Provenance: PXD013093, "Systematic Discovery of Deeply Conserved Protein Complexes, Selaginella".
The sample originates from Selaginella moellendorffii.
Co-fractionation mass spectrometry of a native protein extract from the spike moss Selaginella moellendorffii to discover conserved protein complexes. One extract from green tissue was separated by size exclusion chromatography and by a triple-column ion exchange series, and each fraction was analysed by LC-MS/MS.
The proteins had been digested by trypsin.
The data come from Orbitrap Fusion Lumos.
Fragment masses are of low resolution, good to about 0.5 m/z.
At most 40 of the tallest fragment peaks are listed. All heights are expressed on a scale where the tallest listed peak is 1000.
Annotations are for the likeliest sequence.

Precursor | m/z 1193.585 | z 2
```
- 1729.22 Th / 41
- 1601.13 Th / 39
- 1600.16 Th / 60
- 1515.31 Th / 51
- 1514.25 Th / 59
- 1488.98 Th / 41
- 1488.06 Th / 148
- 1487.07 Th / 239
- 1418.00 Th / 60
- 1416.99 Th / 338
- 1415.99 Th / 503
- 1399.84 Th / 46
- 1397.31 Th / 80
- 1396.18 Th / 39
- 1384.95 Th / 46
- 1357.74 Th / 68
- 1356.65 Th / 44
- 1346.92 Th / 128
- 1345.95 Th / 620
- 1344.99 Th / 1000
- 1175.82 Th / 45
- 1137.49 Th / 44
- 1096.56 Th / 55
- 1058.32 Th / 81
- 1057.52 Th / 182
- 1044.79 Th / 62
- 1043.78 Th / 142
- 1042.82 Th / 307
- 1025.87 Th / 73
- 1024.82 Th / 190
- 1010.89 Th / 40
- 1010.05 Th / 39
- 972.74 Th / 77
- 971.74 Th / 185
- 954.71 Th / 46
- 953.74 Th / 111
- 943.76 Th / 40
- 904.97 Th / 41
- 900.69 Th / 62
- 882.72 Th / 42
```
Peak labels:
882.72,b8-18
900.69,b8
943.76,a9
953.74,b9-18
971.74,b9
972.74,b9 13C
1024.82,b10-18
1025.87,b10-18 13C
1042.82,b10
1043.78,b10 13C
1344.99,y11
1345.95,y11 13C
1415.99,y12
1416.99,y12 13C
1487.07,y13
1488.06,y13 13C
1600.16,y14
1601.13,y14 13C
1729.22,y15
Hits:
1) TGLWAEELAAPYYEFIEQGAK 0.90
Mods: none
Elemental formula: C112H160N24O34
Intensity explained: 76%
Protein's organism: Selaginella moellendorffii
Order taken from the database: T1-E6, P11-K21